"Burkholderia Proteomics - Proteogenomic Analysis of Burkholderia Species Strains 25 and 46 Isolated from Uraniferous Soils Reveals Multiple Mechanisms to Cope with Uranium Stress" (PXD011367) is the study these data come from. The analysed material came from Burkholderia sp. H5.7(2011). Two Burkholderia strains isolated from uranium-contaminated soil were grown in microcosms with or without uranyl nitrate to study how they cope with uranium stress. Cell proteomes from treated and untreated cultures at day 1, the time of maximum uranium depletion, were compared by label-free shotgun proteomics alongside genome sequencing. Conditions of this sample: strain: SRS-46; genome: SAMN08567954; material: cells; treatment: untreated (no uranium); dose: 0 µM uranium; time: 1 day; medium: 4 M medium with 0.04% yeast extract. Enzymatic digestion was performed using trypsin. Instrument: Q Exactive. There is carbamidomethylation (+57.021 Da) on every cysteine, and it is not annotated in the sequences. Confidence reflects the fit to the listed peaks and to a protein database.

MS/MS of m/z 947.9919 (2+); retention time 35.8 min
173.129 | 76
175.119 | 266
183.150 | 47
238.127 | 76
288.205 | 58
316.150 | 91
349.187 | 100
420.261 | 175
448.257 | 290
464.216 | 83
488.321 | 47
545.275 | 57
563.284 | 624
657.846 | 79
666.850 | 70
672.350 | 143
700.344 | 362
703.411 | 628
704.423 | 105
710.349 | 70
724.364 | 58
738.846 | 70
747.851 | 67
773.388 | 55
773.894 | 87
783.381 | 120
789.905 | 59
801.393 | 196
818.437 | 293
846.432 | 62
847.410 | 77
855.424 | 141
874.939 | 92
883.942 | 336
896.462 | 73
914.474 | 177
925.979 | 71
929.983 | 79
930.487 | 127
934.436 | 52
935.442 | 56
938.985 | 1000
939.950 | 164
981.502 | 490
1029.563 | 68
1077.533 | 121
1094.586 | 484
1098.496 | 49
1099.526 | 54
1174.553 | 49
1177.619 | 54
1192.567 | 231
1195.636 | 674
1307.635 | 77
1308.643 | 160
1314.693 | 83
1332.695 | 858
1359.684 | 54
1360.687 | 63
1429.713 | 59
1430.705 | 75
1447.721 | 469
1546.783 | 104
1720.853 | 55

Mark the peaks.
{"y1 +R": 175.119, "y2 +L": 288.205, "y4 +SI": 488.321, "y6 +TN": 703.411, "y7 +D": 818.437, "y8 +Y": 981.502, "y9 +L": 1094.586, "y10 +T": 1195.636, "y11 +H": 1332.695, "y11²⁺": 666.850, "y12 +D": 1447.721, "y12²⁺": 724.364, "y13 +V": 1546.783, "y13²⁺": 773.894, "y14²⁺ +Y": 855.424, "y15²⁺ +G": 883.942, "b3 +KGY": 349.187, "b4 +V": 448.257, "b5 +D": 563.284, "b6 +H": 700.344, "b7 +T": 801.393, "b8 +L": 914.474, "b9 +Y": 1077.533, "b10 +D": 1192.567, "b13²⁺ +TNS": 747.851, "b15 +IL": 1720.853, "y10-H2O": 1177.619, "y11-H2O": 1314.693, "y11-H2O²⁺": 657.846, "y12-H2O": 1429.713, "y12-NH3": 1430.705, "y14-H2O²⁺": 846.432, "y15-H2O²⁺": 874.939, "b5-H2O": 545.275, "b7-H2O": 783.381, "b8-H2O": 896.462, "b10-H2O": 1174.553, "b13-H2O²⁺": 738.846, "a4": 420.261, "a6": 672.350, "precursor-H2O²⁺": 938.985}

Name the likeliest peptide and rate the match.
{"KGYVDHTLYDTNSILR": 0.99}

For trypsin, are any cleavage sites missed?
After K1; 1 in total.

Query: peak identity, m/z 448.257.
Ion: b4. m/z: 448.257. Corresponds to the first 4 residues (KGYV), charge 1+.

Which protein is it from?
phospholipase C (WJ33_01510, A0A124R6Y5, Burkholderia ubonensis), residues 505 to 520; it is shared, with other genes numbering 14.